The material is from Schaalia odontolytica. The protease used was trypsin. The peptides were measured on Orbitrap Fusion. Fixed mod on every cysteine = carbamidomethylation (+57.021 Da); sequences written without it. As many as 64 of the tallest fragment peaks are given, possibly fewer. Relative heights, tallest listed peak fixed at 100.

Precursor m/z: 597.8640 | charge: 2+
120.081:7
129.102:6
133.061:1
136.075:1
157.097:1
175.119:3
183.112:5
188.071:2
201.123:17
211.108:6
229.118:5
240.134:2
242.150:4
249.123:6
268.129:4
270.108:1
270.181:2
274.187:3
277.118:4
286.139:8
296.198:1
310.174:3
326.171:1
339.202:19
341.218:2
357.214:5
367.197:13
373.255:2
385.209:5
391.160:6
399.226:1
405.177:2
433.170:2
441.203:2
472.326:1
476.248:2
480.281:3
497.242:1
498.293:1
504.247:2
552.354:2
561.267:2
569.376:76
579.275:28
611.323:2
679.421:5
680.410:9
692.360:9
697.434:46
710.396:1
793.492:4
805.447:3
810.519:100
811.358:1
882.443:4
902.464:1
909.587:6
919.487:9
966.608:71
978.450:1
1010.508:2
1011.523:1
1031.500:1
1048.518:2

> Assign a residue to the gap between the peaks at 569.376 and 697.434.
The match is glutamine (Q): gap 128.058, residue mass 128.059.

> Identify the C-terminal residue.
Arginine (R).

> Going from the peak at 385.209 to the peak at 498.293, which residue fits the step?
The difference is 113.084, which corresponds to leucine or isoleucine (L/I), residue mass 113.084.

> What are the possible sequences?
EVGVLQPVVVR
Reliability: 99%

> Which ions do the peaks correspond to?
int. VG-CO at 129.102 | int. VG at 157.097 | y1 at 175.119 | a2 at 201.123 | b2-H2O at 211.108 | b2 at 229.118 | int. LQ at 242.150 | b3-H2O at 268.129 | int. GVL at 270.181 | y2 at 274.187 | b3 at 286.139 | int. PVV at 296.198 | int. LQP at 339.202 | int. VLQ at 341.218 | a4 at 357.214 | b4-H2O at 367.197 | y3 at 373.255 | b4 at 385.209 | y4 at 472.326 | b5-H2O at 480.281 | b5 at 498.293 | y5-NH3 at 552.354 | y5 at 569.376 | y6-NH3 at 680.410 | y6 at 697.434 | y7-NH3 at 793.492 | b8-NH3 at 805.447 | y7 at 810.519 | y8 at 909.587 | y9 at 966.608

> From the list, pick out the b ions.
b2, b3, b4 and b5.